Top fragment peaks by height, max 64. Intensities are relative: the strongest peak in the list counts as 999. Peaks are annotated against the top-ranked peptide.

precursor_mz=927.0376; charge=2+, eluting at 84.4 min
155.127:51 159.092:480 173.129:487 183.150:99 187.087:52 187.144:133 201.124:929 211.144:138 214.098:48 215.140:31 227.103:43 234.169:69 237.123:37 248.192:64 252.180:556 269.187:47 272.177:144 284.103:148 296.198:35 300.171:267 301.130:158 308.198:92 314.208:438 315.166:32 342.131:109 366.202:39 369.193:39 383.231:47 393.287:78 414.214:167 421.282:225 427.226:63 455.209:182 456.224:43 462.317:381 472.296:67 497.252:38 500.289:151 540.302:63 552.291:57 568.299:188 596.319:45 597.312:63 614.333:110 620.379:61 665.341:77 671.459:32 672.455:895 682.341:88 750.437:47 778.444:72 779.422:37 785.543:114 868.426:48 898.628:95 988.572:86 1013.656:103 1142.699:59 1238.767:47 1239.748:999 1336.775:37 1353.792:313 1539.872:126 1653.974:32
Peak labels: 155.127 -> y1 +K(+8.01); 252.180 -> y2 +P; 462.317 -> y4 +PI; 672.455 -> y6 +PL; 785.543 -> y7 +I; 898.628 -> y8 +L; 1013.656 -> y9 +D; 1142.699 -> y10 +E; 1239.748 -> y11 +P; 620.379 -> y11²⁺; 1353.792 -> y12 +N; 1539.872 -> y13 +W; 201.124 -> b2 +TV; 314.208 -> b3 +L; 500.289 -> b4 +W; 614.333 -> b5 +N; 234.169 -> y2-H2O; 1336.775 -> y12-NH3; 296.198 -> b3-H2O; 596.319 -> b5-H2O; 597.312 -> b5-NH3; 173.129 -> a2; 472.296 -> a4; 183.150 -> int(IP-CO); 211.144 -> int(IP); 227.103 -> int(PE); 272.177 -> int(LW-CO); 300.171 -> int(LW); 301.130 -> int(WN); 308.198 -> int(PLP); 342.131 -> int(PED); 414.214 -> int(LWN); 421.282 -> int(IPLP); 568.299 -> int(PEDLI); 159.092 -> imm W
Peptide: TVLWNPEDLIPLPIPK(+8.01)
Conf.: 99%
Modifications: a heavy SILAC label on K16; Chemical formula: C83[13C]6H141N17[15N]2O23; Monoisotopic mass: 1852.0590 Da; Precursor mass error: +0.9 ppm; Matched intensity: 82%; Backbone bonds with an ion: 12 of 15; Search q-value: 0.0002; Neutral mass: 1852.061 Da; Residues whose order the peaks leave open: T1-V2, P11-L12, P13-I14

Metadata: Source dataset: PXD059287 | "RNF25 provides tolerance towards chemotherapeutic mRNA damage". Source organism: Homo sapiens. Sample details: strain: HAP1; material: cells; dose: 5 µM; time: 4 hours; extract: diGly (ubiquitin remnant) peptide enrichment. Protein digestion was performed with trypsin. Acquired on Q Exactive Plus with HCD.